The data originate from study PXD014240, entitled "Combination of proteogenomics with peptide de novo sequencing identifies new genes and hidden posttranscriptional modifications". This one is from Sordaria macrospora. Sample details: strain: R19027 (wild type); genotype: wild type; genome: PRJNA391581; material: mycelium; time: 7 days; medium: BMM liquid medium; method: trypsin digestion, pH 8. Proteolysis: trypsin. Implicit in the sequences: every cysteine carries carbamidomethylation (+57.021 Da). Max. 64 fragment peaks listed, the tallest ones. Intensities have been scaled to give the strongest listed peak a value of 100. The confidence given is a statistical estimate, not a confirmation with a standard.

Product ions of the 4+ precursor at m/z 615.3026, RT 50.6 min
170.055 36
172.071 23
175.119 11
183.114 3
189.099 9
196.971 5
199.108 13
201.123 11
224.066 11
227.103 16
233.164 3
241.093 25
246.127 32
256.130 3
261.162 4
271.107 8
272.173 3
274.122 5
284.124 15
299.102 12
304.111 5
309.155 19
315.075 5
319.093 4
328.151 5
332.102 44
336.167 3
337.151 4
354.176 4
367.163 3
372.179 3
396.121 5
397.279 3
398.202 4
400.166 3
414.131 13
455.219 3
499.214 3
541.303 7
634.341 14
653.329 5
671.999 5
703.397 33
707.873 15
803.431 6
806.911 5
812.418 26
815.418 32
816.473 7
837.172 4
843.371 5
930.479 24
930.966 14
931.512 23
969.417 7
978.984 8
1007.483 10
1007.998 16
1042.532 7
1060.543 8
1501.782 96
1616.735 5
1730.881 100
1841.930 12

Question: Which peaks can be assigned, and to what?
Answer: 172.071 (b2), 175.119 (y1), 199.108 (internal PE-CO), 227.103 (internal PE), 246.127 (internal CI-CO), 274.122 (internal CI), 284.124 (internal GPE), 304.111 (a3), 315.075 (b3-NH3), 328.151 (internal PET), 332.102 (b3), 398.202 (y7-NH3^2), 541.303 (y9^2), 634.341 (y10^2), 671.999 (y17^3), 707.873 (y11^2), 806.911 (y13-NH3^2), 812.418 (y7), 815.418 (y13^2), 930.479 (y15^2), 978.984 (y16^2), 1501.782 (y12), 1730.881 (y14), 1841.930 (y15-H2O)

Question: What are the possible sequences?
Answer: GNCIGPETQSFWLRPHAQGFR (high, 99%)

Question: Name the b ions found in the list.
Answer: b2 and b3.

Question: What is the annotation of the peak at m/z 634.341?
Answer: The ion y10^2 accounts for m/z 634.341: the last 10 residues (WLRPHAQGFR), charge 2+.

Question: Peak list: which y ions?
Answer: y1, y7, y9, y10, y11, y12, y13, y14, y15, y16 and y17.

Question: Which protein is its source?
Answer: beta-glucosidase (SMACR_02293, A0A8S8ZHS7), residues 338 to 358.